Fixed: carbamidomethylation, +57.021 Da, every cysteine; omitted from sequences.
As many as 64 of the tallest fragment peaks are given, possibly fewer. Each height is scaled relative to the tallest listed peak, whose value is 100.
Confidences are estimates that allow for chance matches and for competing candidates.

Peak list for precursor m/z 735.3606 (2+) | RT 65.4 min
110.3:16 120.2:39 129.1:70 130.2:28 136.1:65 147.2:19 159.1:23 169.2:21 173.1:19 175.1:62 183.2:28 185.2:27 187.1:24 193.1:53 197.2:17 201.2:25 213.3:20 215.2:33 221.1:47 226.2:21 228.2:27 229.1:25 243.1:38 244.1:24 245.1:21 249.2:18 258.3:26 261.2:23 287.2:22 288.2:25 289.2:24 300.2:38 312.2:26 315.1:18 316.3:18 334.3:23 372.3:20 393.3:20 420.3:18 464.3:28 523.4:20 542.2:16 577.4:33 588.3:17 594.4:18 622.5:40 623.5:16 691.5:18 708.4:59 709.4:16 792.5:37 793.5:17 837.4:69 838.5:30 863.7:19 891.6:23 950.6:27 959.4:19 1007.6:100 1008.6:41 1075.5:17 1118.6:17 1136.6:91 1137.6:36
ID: GYIEGLEMLASMR (prob. 0.99)
Modifications: none; Monoisotopic mass: 1468.7054 Da; Error: +0.8 ppm; Share of listed intensity explained: 43%; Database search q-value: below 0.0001; From protein: Glutamate-pyruvate aminotransferase AlaA (alaA, P0A959); Protein's organism: Escherichia coli
Ion assignments: y9 = 1007.6, y10 = 1136.6, y7 = 837.4, immonium Y = 136.1, y1 = 175.1, y6 = 708.4, a2 = 193.1, b2 = 221.1, y9 iso1 = 1008.6, y10 iso1 = 1137.6, y5 = 577.4, y7 iso1 = 838.5, y4 = 464.3, y8 = 950.6, y2-H2O = 288.2, b3 = 334.3, y3 = 393.3, y6 iso1 = 709.4

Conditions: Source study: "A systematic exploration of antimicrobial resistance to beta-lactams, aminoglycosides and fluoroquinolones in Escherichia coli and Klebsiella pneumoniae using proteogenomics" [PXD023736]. The sample is from Escherichia coli. Sample conditions: material: cell pellet; medium: Mueller-Hinton II broth; time: overnight culture. Digestion: trypsin. Instrument = Orbitrap Fusion Lumos; fragmentation = HCD. Fragment m/z values are accurate only to about 0.5.